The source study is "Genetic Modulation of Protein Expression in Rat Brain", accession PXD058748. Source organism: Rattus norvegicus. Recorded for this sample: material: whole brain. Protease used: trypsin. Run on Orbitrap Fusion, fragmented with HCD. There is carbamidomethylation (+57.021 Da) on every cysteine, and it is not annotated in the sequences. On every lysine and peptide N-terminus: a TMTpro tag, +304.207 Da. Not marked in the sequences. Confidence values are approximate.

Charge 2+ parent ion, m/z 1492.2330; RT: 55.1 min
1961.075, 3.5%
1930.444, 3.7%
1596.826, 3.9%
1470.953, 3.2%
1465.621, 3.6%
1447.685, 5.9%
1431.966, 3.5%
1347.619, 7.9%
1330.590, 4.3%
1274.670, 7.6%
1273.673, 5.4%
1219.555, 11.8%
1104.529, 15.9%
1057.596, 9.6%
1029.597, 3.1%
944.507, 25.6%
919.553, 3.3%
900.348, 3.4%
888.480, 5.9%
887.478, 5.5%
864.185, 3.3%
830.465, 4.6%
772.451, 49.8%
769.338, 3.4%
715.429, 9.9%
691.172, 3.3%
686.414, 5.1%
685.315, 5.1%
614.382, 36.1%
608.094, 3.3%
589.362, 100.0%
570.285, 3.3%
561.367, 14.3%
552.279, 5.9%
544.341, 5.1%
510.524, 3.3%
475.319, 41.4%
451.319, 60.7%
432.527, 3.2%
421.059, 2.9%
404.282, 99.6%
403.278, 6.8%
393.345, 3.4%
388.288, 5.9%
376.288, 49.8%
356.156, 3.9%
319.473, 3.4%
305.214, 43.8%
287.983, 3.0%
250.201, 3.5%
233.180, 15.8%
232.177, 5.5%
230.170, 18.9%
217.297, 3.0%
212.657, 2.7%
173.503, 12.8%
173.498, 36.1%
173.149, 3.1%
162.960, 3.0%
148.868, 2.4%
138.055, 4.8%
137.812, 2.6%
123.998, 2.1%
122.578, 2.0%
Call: VANPSGNLTDTYVQDCGDGTYK
Confidence: near certain
Mods: only the fixed ones
Error: -0.4 ppm
Bonds covered: 16 of 21
Neutral mass: 2982.451 Da
Order not shown by the fragments: S5-G6, T9-D10, T11-V13, C16-G17
Identified fragments: tag ion = 305.214, internal NPSG = 356.156, a(1) = 376.288, b(1) = 404.282, y(1) = 451.319, b(2) = 475.319, a(3) = 561.367, internal PSGNLT = 570.285, b(3) = 589.362, y(2) = 614.382, b(4) = 686.414, y(3) = 715.429, y(4) = 772.451, b(6) = 830.465, y(5) = 887.478, y(5) isotope = 888.480, b(7) = 944.507, a(8) = 1029.597, b(8) = 1057.596, y(7) = 1104.529, y(8) = 1219.555, b(10) = 1273.673, b(10) isotope = 1274.670, y(9)-NH3 = 1330.590, y(9) = 1347.619